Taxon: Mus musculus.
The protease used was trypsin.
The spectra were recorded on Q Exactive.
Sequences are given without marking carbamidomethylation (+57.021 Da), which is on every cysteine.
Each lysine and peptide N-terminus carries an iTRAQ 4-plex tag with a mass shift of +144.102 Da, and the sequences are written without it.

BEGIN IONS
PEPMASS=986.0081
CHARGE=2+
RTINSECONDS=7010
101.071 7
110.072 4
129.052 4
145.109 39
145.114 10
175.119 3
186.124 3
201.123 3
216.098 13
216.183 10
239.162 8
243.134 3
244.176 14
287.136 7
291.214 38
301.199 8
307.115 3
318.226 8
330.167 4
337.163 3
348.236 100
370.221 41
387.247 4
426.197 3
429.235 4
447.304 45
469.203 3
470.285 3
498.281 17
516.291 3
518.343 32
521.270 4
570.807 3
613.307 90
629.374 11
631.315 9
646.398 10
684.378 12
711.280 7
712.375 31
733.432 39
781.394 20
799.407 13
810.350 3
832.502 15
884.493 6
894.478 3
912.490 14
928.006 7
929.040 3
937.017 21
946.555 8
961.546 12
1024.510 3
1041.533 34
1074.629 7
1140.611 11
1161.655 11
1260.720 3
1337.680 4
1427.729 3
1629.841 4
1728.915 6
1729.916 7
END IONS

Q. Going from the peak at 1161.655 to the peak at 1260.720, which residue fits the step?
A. Between the peaks lies a gap of 99.065, matching valine (V), for which the residue mass is 99.068.

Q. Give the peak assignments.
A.
- y1 +K, 291.214
- y2 +G, 348.236
- y3 +V, 447.304
- y4 +A, 518.343
- y5 +Q, 646.398
- y6 +S, 733.432
- y7 +V, 832.502
- y8 +E, 961.546
- y9 +L, 1074.629
- y10 +S, 1161.655
- y11 +V, 1260.720
- b1 +V, 244.176
- b2 +G, 301.199
- b5 +S(ph)QD, 711.280
- b6 +V, 810.350
- y5-NH3, 629.374
- y15-H3PO4, 1629.841
- b3-H3PO4, 370.221
- b4-H3PO4, 498.281
- b5-H3PO4, 613.307
- b6-H3PO4, 712.375
- b7-H3PO4, 799.407
- b8-H3PO4, 912.490
- b9-H3PO4, 1041.533
- b10-H3PO4, 1140.611
- a1, 216.183
- precursor-H3PO4++, 937.017
- internal SL, 201.123
- internal SQ, 216.098
- internal LE, 243.134
- internal SQA, 287.136
- internal SLE, 330.167
- internal VSLE, 429.235
- imm(Q), 101.071
- whole tag, 145.109

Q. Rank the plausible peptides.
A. VGS(ph)QDVSLEVSQAVGK [99%]

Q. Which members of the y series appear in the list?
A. y1, y2, y3, y4, y5, y6, y7, y8, y9, y10 and y11.

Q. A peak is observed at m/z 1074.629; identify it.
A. m/z 1074.629, ion y9, the last 9 residues (LEVSQAVGK), charge 1+.

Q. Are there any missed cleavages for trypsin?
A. No missed sites.